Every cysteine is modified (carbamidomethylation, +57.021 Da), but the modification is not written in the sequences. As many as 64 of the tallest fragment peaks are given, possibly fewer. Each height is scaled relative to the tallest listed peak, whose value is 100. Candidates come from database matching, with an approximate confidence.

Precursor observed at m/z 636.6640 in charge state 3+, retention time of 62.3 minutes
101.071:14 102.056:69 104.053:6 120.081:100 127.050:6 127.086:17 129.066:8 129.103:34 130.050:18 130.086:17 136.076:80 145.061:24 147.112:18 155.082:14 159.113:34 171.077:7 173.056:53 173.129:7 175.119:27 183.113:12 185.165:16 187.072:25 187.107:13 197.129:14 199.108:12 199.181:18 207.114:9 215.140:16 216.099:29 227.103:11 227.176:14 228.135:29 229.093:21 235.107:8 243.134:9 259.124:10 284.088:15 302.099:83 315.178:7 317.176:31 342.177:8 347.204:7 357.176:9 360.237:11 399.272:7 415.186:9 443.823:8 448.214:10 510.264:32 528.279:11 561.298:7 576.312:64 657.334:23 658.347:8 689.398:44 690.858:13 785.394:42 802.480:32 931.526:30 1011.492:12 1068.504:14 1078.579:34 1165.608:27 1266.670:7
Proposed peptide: N[+0.9840]GEILNTSFELLSEGRK
Match confidence: 98%
Calculated monoisotopic mass: 1906.9636 Da
Cleavages seen: 13 of 16
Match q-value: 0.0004
Observed mass: 1906.970 Da
Stretches of unproven order: N1-G2, S13-E14, G15-R16
Peak identities: 120.081 = imm. F; 302.099 = b3; 102.056 = imm. E; 576.312 = y5; 173.056 = b2; 689.398 = y6; 1078.579 = y9; 129.103 = y1-H2O; 510.264 = b5-H2O; 802.480 = y7; 931.526 = y8; 228.135 = int LN; 216.099 = int NT; 1165.608 = y10; 187.072 = int GE; 145.061 = a2; 147.112 = y1; 199.181 = int IL-CO; 130.086 = y1-NH3; 215.140 = int EI-CO; 284.088 = b3-H2O; 227.176 = int IL; 690.858 = y12 2+; 360.237 = y3; 415.186 = b4; 207.114 = int SF-CO; 243.134 = int EI; 235.107 = int SF; 1266.670 = y11

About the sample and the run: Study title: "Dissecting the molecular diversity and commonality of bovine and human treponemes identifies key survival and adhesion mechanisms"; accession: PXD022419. Sample conditions: material: cell pellet. Protease for the digest: trypsin. The data come from Q Exactive.